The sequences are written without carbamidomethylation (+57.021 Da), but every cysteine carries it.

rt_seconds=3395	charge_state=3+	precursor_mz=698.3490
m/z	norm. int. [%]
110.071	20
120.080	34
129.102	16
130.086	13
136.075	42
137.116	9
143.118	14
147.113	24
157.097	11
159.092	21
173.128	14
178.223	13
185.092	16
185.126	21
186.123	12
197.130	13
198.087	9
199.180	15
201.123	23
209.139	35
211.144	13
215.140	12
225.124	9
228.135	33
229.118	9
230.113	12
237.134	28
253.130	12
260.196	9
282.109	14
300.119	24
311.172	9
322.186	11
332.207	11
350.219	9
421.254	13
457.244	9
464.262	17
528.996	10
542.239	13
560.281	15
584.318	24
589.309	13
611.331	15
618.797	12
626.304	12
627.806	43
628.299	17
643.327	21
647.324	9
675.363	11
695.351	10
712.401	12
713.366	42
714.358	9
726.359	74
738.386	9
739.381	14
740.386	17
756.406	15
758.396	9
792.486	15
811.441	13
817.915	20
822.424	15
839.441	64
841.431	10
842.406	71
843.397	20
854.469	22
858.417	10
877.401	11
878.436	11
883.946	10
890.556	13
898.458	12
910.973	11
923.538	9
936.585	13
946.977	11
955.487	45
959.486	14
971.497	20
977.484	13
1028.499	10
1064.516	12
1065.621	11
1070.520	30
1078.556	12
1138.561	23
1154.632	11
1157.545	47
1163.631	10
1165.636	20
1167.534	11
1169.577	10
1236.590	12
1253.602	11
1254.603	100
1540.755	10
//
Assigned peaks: y1 = 185.126, y2 = 322.186, y3 = 421.254, y4 = 584.318, y5 = 713.366, y6 = 842.406, y7 = 955.487, y8 = 1070.520, y9 = 1157.545, y10 = 1254.603, y10(2+) = 627.806, b2 = 237.134, b3 = 350.219, b4 = 464.262, b5 = 611.331, b6 = 726.359, b7 = 839.441, b10 = 1138.561, y5-H2O = 695.351, y10-H2O = 1236.590, y10-H2O(2+) = 618.797, b3-H2O = 332.207, b7-NH3 = 822.424, a2 = 209.139, a7 = 811.441, int(PS-CO) = 157.097, int(PS) = 185.092, int(DL-CO) = 201.123, int(LP) = 211.144, int(IN) = 228.135, int(DL) = 229.118, int(PSD-H2O) = 282.109, int(PSD) = 300.119, immonium H = 110.071, immonium F = 120.080, immonium Y = 136.075
Putative peptide: HVINFDLPSDIEEYVHR(+10.01)
Probability: 99%
Modified residues: a heavy SILAC label on R17
Formula: C88[13C]6H139N21[15N]4O29
Intensity explained: 55%
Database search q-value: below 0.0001
Measured neutral mass: 2092.025 Da
Order not fixed by the main ion series: H1-V2

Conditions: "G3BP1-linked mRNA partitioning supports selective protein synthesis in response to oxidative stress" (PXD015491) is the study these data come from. Biological source: Homo sapiens. Sample details: strain: PC-3; material: cells; extract: streptavidin pull-down of APEX-biotinylated proteins; silac mix: light empty-vector APEX control and heavy APEX-G3BP1. Proteins were proteolysed with trypsin. The measurements used Orbitrap Fusion Lumos as the mass spectrometer and HCD for fragmentation.